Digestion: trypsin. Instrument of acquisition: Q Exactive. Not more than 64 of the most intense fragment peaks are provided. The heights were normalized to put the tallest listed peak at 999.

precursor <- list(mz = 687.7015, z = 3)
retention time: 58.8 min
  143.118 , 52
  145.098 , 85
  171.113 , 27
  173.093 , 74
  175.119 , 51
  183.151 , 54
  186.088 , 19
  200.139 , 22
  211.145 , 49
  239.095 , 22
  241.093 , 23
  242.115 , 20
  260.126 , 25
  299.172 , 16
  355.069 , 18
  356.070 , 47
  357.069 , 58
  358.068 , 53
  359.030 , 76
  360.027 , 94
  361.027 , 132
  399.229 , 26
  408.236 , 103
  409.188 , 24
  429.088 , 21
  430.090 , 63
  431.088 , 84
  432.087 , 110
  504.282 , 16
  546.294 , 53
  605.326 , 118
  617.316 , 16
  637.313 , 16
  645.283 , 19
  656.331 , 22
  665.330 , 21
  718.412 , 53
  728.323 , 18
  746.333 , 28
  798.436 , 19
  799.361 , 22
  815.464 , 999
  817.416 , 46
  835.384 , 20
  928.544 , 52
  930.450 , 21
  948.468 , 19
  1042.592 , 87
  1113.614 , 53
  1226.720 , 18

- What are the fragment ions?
  175.12 y1 +R
504.28 y4 +SIE
605.33 y5 +T
718.41 y6 +L
815.46 y7 +P
408.24 y7^2
928.54 y8 +I
1042.59 y9 +N
1113.61 y10 +A
1226.72 y11 +L
173.09 b2 +TA
260.13 b3 +S
835.38 b10
948.47 b11 +L
399.23 y3-18
798.44 y7-17
242.12 b3-18
645.28 b8-18
746.33 b9-18
930.45 b11-18
145.10 a2
183.15 int IP-28
186.09 int AN
211.15 int IP
299.17 int LAN

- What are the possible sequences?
  1) TASATSGSTALANIPLTSIER	0.99

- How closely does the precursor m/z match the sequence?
  The calculated value is m/z 687.6989, and the resulting error is +3.7 ppm.

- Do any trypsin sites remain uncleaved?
  Missed cleavages: none.

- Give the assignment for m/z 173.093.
  m/z 173.093 corresponds to b2, i.e. the first 2 residues (TA), charge 1+.

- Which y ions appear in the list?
  y1, y4, y5, y6, y7, y8, y9, y10 and y11.